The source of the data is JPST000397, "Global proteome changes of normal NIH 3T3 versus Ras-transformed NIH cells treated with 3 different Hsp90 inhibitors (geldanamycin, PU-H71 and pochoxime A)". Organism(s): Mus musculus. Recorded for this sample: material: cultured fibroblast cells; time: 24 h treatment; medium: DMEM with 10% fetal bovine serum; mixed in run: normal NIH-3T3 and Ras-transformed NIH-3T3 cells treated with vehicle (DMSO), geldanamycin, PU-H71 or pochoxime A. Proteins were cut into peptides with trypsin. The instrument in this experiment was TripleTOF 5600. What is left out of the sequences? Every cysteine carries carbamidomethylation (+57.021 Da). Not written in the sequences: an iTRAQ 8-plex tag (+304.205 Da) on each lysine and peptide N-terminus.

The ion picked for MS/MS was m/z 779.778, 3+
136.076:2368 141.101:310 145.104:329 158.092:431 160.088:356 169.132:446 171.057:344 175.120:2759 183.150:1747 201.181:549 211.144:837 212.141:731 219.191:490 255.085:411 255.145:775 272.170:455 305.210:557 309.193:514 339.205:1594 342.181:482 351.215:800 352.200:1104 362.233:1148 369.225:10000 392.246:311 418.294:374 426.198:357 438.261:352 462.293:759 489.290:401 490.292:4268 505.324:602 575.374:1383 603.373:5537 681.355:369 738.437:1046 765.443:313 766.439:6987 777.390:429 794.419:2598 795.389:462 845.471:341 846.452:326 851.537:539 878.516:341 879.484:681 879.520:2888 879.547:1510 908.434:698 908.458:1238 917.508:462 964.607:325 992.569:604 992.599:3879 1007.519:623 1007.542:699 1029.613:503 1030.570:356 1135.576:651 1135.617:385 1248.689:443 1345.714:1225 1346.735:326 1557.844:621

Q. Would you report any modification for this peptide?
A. No.

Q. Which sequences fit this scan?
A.
1) GQIYILPIQVNPVNDPPR - 99%

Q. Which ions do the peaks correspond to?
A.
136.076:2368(Imm-Y) 141.101:310(unassigned) 145.104:329(unassigned) 158.092:431(y(1)-NH3) 160.088:356(unassigned) 169.132:446(unassigned) 171.057:344(unassigned) 175.120:2759(y(1)) 183.150:1747(internal-LP-CO) 201.181:549(unassigned) 211.144:837(internal-LP) 212.141:731(unassigned) 219.191:490(unassigned) 255.085:411(unassigned) 255.145:775(y(2)-NH3) 272.170:455(y(2)) 305.210:557(tag ion) 309.193:514(unassigned) 339.205:1594(unassigned) 342.181:482(unassigned) 351.215:800(y(3)-H2O) 352.200:1104(y(3)-NH3) 362.233:1148(b(1)) 369.225:10000(y(3)) 392.246:311(unassigned) 418.294:374(unassigned) 426.198:357(internal-PVND) 438.261:352(unassigned) 462.293:759(a(2)) 489.290:401(unassigned) 490.292:4268(b(2)) 505.324:602(unassigned) 575.374:1383(a(3)) 603.373:5537(b(3)) 681.355:369(unassigned) 738.437:1046(unassigned) 765.443:313(unassigned) 766.439:6987(b(4)) 777.390:429(y(7)-NH3) 794.419:2598(y(7)) 795.389:462(unassigned) 845.471:341(unassigned) 846.452:326(unassigned) 851.537:539(unassigned) 878.516:341(unassigned) 879.484:681(unassigned) 879.520:2888(b(5)) 879.547:1510(unassigned) 908.434:698(unassigned) 908.458:1238(y(8)) 917.508:462(unassigned) 964.607:325(a(6)) 992.569:604(unassigned) 992.599:3879(b(6)) 1007.519:623(y(9)) 1007.542:699(unassigned) 1029.613:503(unassigned) 1030.570:356(unassigned) 1135.576:651(y(10)) 1135.617:385(unassigned) 1248.689:443(y(11)) 1345.714:1225(y(12)) 1346.735:326(unassigned) 1557.844:621(unassigned)

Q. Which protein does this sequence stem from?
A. Chondroitin sulfate proteoglycan 4 (Cspg4, Q8VHY0), residues 538 to 555.

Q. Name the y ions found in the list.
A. y1, y2, y3, y7, y8, y9, y10, y11 and y12.